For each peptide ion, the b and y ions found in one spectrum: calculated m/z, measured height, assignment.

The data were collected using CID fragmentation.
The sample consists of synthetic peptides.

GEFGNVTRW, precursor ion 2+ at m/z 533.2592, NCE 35
187.071 66 b2
205.097 345 y1
334.140 83 b3
338.182 12 y5 2+
361.198 215 y2
391.161 55 b4
431.214 224 b8 2+
440.227 999 y7 2+
462.246 636 y3
505.204 96 b5
561.314 189 y4
604.273 201 b6
675.357 141 y5
705.320 56 b7
732.379 320 y6
861.421 948 b8
879.447 187 y7

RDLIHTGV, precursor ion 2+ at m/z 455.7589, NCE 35
175.108 35 y2
207.111 1 y4 2+
263.653 1 y5 2+
272.135 52 b2
276.155 239 y3
318.185 555 b5 2+
320.195 2 y6 2+
368.709 999 b6 2+
377.708 19 y7 2+
385.219 51 b3
397.219 660 b7 2+
413.214 145 y4
498.303 482 b4
526.298 21 y5
635.362 835 b5
639.382 21 y6
736.410 23 b6
754.409 8 y7
793.432 12 b7

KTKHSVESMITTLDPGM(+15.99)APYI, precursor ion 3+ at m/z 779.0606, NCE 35
230.150 3 b2
248.156 1 b4 2+
295.165 20 y2
341.206 6 b6 2+
358.245 7 b3
392.218 116 y3
449.243 7 b8 2+
463.255 31 y4
495.304 3 b4
514.763 26 b9 2+
571.305 86 b10 2+
582.336 10 b5
610.291 7 y5
621.829 69 b11 2+
667.312 16 y6
672.353 46 b12 2+
681.404 102 b6
728.895 186 b13 2+
764.365 271 y7
786.409 88 b14 2+
810.447 12 b7
834.935 9 b15 2+
863.446 28 b16 2+
879.392 58 y8
897.479 8 b8
936.963 204 b17 2+
972.482 999 b18 2+
992.476 16 y9
1021.008 29 b19 2+
1028.519 15 b9
1053.516 10 y19 2+
1093.523 48 y10
1102.540 202 b20 2+
1141.603 11 b10
1194.571 31 y11
1242.651 4 b11
1307.655 5 y12
1343.699 2 b12
1438.696 1 y13
1456.783 1 b13
1525.728 4 y14
1571.810 21 b14
1654.770 1 y15
1753.839 1 y16

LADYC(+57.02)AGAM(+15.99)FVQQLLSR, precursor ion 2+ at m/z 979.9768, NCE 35
300.155 20 b3
375.235 212 y3
463.219 50 b4
488.319 193 y4
569.308 5 y9 2+
616.378 360 y5
623.249 120 b5
633.337 7 y11 2+
668.856 10 y12 2+
694.286 191 b6
744.436 880 y6
748.871 157 y13 2+
751.308 77 b7
822.345 228 b8
830.403 308 y14 2+
843.505 501 y7
887.916 93 y15 2+
923.435 34 y16 2+
969.380 120 b9
990.573 492 y8
1116.449 163 b10
1137.609 551 y9
1208.646 239 y10
1215.517 407 b11
1265.667 999 y11
1336.704 570 y12
1343.576 180 b12
1471.634 141 b13
1496.735 210 y13
1584.719 220 b14
1659.798 12 y14
1697.803 300 b15
1774.825 1 y15
1784.835 67 b16

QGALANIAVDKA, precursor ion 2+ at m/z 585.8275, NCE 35
186.087 39 b2
218.150 177 y2
257.124 208 b3
333.177 535 y3
370.208 168 b4
401.227 49 y8 2+
432.245 454 y4
441.246 98 b5
457.769 89 y9 2+
493.287 103 y10 2+
503.282 879 y5
555.289 170 b6
616.366 225 y6
668.373 172 b7
730.409 821 y7
739.410 327 b8
801.446 999 y8
838.478 314 b9
914.531 335 y9
953.505 296 b10
985.568 119 y10
1042.589 45 y11
1081.600 4 b11

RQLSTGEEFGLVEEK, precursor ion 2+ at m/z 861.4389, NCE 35
276.155 139 y2
285.167 24 b2
398.251 52 b3
405.198 135 y3
411.224 6 y7 2+
451.222 11 b8 2+
485.283 67 b4
504.266 281 y4
524.757 5 b9 2+
540.266 20 y9 2+
553.267 136 b10 2+
568.777 35 y10 2+
586.331 92 b5
609.809 139 b11 2+
617.350 87 y5
619.301 19 y11 2+
643.352 67 b6
659.344 51 b12 2+
662.817 3 y12 2+
674.372 242 y6
719.359 13 y13 2+
723.865 39 b13 2+
772.395 378 b7
783.388 19 y14 2+
788.386 38 b14 2+
821.440 398 y7
901.437 598 b8
950.483 187 y8
1048.506 383 b9
1079.526 20 y9
1105.527 528 b10
1136.547 75 y10
1218.611 890 b11
1237.595 73 y11
1317.680 999 b12
1324.627 74 y12
1437.711 49 y13
1446.722 809 b13
1565.769 59 y14
1575.765 402 b14

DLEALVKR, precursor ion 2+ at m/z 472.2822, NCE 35
175.119 144 y1
229.118 381 b2
258.187 14 y4 2+
293.705 127 y5 2+
303.214 191 y2
358.161 648 b3
358.227 648 y6 2+
385.226 16 b7 2+
402.282 403 y3
414.769 771 y7 2+
429.198 221 b4
515.366 510 y4
542.282 144 b5
586.404 999 y5
641.350 75 b6
715.446 775 y6
769.445 3 b7
828.530 1 y7

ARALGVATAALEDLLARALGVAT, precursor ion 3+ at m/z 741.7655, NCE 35
228.146 12 b2
235.148 3 b5 2+
290.171 1 y3
299.183 3 b3
320.200 2 b7 2+
344.211 3 y7 2+
347.193 51 y4
406.243 3 b9 2+
412.267 11 b4
436.272 2 y9 2+
460.277 15 y5
469.288 8 b5
498.303 13 b11 2+
531.314 22 y6
550.327 7 y11 2+
562.825 8 b12 2+
568.357 24 b6
614.848 14 y12 2+
620.338 24 b13 2+
639.394 20 b7
671.390 28 y13 2+
676.880 65 b14 2+
687.415 29 y7
733.422 124 b15 2+
742.428 4 y15 2+
758.452 11 y8
768.941 29 b16 2+
811.478 12 b9
828.470 4 y17 2+
846.991 130 b17 2+
871.536 7 y9
882.510 158 b18 2+
882.516 158 b10
906.515 5 y19 2+
939.052 999 b19 2+
967.563 529 b20 2+
984.620 18 y10
995.600 14 b11
998.576 3 y21 2+
1017.097 364 b21 2+
1052.615 9 b22 2+
1076.626 4 y22 2+
1099.647 2 y11
1124.642 3 b12
1239.669 18 b13
1352.753 3 b14
1934.118 1 b20

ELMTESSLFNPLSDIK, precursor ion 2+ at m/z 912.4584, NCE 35
260.197 10 y2
374.174 27 b3
375.224 43 y3
462.256 113 y4
467.256 3 y8 2+
475.222 38 b4
523.798 1 y9 2+
567.314 6 y10 2+
575.340 20 y5
604.265 73 b5
672.393 584 y6
675.351 27 y12 2+
691.297 81 b6
725.875 179 y13 2+
778.329 113 b7
786.436 863 y7
791.395 316 y14 2+
847.937 12 y15 2+
891.413 226 b8
933.504 999 y8
1038.481 194 b9
1046.588 555 y9
1133.620 551 y10
1152.524 169 b10
1220.652 652 y11
1249.577 5 b11
1349.695 229 y12
1362.661 65 b12
1449.693 26 b13
1450.742 207 y13
1564.720 63 b14
1581.783 29 y14
1677.804 94 b15
1694.867 1 y15